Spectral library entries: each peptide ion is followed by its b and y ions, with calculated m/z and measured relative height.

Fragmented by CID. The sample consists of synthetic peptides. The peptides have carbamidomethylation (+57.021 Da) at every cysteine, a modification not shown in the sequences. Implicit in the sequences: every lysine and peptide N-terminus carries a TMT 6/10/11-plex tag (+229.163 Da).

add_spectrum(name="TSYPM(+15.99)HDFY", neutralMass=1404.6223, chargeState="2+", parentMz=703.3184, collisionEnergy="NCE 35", Mz=np.array([418.250, 481.734, 538.213, 539.247, 581.313, 612.781, 678.366, 825.401, 962.460, 1077.487]), intensity=np.array([2, 9, 3, 100, 36, 65, 1, 29, 4, 1]), label=["b2", "b6++", "y8++", "b7++", "b3", "b8++", "b4", "b5", "b6", "b7"])

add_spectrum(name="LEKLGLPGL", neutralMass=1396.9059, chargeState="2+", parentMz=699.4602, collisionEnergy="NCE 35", Mz=np.array([286.176, 343.254, 472.297, 500.334, 556.876, 605.402, 633.913, 829.555, 926.624, 942.639, 999.660, 1055.666, 1112.744]), intensity=np.array([8, 2, 12, 41, 100, 4, 12, 2, 4, 2, 5, 3, 21]), label=["y3", "b1", "b2", "b5++", "b6++", "b7++", "b8++", "b3", "y7", "b4", "b5", "y8", "b6"])

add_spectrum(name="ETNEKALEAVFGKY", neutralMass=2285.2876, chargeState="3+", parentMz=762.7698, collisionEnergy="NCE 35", Mz=np.array([457.271, 530.806, 539.339, 566.324, 574.303, 596.361, 613.853, 622.866, 687.387, 703.346, 722.906, 743.429, 772.440, 792.482, 842.497, 845.974, 857.003, 874.485, 913.534, 964.548, 1042.577, 1060.604, 1131.641, 1155.661, 1226.698, 1244.725, 1373.768, 1444.805, 1543.873]), intensity=np.array([3, 21, 6, 25, 2, 31, 2, 45, 87, 18, 100, 63, 41, 22, 22, 34, 4, 12, 40, 2, 20, 3, 2, 8, 5, 2, 2, 2, 2]), label=["y6++", "b5++", "y2", "b6++", "b3", "y3", "y9++", "b7++", "b8++", "b4", "b9++", "y4", "b10++", "y10++", "y5", "b11++", "y11++", "b12++", "y6", "y13++", "y7", "b5", "b6", "y8", "y9", "b7", "b8", "b9", "b10"])

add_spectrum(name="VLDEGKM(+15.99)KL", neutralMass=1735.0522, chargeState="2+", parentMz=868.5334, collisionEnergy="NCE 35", Mz=np.array([329.239, 442.323, 489.360, 525.841, 557.350, 590.362, 624.357, 636.395, 647.876, 686.392, 704.418, 743.414, 802.986, 993.653, 1050.675, 1100.672, 1179.717, 1247.707, 1294.744, 1407.828]), intensity=np.array([14, 12, 5, 9, 100, 62, 3, 6, 5, 29, 12, 7, 28, 2, 20, 9, 52, 4, 11, 9]), label=["b1", "b2", "y2", "y5++", "b3", "y6++", "b7++", "y3", "y7++", "b4", "y8++", "b5", "b8++", "y4", "y5", "b6", "y6", "b7", "y7", "y8"])

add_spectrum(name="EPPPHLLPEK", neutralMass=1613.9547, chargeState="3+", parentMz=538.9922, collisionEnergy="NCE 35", Mz=np.array([301.689, 358.231, 359.213, 376.276, 394.219, 450.761, 456.266, 505.318, 507.303, 602.371, 628.882, 715.455, 787.430, 828.539]), intensity=np.array([4, 2, 4, 3, 34, 100, 2, 2, 59, 79, 6, 14, 2, 4]), label=["y3++", "y4++", "b1", "y1", "b5++", "b6++", "b2", "y2", "b7++", "y3", "y9++", "y4", "b5", "y5"])